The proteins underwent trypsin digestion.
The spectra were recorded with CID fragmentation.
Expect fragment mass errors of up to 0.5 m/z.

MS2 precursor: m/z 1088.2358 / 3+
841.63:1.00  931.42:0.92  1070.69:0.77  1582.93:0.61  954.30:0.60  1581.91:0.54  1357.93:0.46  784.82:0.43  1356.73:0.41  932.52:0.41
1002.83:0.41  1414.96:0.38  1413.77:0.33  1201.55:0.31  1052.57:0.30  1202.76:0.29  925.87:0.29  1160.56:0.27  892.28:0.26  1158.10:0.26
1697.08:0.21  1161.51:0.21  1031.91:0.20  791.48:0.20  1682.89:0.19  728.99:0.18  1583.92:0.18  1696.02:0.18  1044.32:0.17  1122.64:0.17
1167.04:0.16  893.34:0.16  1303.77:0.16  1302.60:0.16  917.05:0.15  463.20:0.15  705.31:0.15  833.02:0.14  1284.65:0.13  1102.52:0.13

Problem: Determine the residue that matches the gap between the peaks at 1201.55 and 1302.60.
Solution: Here the gap is 101.05, a match for threonine (T) with its residue mass of 101.05.

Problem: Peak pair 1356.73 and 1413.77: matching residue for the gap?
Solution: Here the gap is 57.04, a match for glycine (G) with its residue mass of 57.02.

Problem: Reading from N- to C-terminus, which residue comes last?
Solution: K, lysine.

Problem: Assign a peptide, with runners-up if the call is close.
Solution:
  (tmt)-SEEETSPLVTHQNPAGPVASAPELESK(tmt), probability 0.99

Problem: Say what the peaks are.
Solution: {"463.20": "y2+", "705.31": "y4+", "931.42": "y6+", "1160.56": "y9+", "1356.73": "y11+", "1413.77": "y12+", "1581.91": "y14+", "791.48": "y14++", "1696.02": "y15+", "1031.91": "y18++", "892.28": "b6+", "1102.52": "b8+", "1201.55": "b9+", "1302.60": "b10+", "784.82": "b12++", "841.63": "b13++", "925.87": "b15++", "954.30": "b16++", "1002.83": "b17++", "1167.04": "b21++", "1284.65": "b10-H2O+", "893.34": "b6+ 13C", "932.52": "y6+ 13C", "1161.51": "y9+ 13C", "1303.77": "b10+ 13C", "1582.93": "y14+ 13C", "1697.08": "y15+ 13C"}

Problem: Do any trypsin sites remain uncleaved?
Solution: None present.

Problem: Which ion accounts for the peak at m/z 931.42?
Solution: m/z 931.42 represents y6+, namely the last 6 residues (PELESK), charge 1+.

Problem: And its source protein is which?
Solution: Neutral amino acid transporter A (SLC1A4, P43007), residues 502 to 528.

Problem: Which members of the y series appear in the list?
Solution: y2, y4, y6, y9, y11, y12, y14, y15 and y18.